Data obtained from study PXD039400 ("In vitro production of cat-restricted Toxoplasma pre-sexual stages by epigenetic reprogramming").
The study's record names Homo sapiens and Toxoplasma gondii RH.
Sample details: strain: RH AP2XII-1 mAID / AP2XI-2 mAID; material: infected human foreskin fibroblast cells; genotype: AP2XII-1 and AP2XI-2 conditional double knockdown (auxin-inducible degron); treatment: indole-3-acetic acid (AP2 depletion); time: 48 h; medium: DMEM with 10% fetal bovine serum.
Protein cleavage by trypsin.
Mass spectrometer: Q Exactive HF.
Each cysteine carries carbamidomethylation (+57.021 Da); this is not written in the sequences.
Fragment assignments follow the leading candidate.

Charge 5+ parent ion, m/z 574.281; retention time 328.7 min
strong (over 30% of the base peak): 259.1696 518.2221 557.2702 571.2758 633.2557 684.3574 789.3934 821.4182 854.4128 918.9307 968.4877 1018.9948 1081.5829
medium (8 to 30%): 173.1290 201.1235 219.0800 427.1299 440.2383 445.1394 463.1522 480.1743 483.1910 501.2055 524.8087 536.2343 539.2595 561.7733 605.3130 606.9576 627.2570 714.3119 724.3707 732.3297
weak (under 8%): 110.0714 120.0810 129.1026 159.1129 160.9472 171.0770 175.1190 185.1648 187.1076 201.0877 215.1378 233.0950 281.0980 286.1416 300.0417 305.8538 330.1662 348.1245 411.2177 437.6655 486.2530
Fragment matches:
110.0714: Imm-H
120.0810: Imm-F
159.1129: internal VS-CO
173.1290: internal SL-CO
175.1190: y1
187.1076: internal VS
201.1235: internal SL
219.0800: a2
233.0950: internal MT
286.1416: y4 2+
330.1662: internal TDL
348.1245: b3
411.2177: y6 2+
440.2383: y3
445.1394: b4-H2O
463.1522: b4
571.2758: y4
605.3130: y9 2+
633.2557: b6
684.3574: y5
714.3119: b7-H2O
724.3707: y11 2+
732.3297: b7
821.4182: y6
854.4128: y13 2+
918.9307: y14 2+
968.4877: y7
1018.9948: y16 2+
1081.5829: y8
Proposed sequence: DMTDLGVVSLEMETHQIFHLMHQR
Probability correct: 99%
PTMs: none
Monoisotopic mass: 2866.3564 Da
Protein match: Phosphorylase family protein (BN1205_094720, A0A0F7V4E5)
Location: 216-239
Protein's organism: Toxoplasma gondii
Observed mass: 2866.369 Da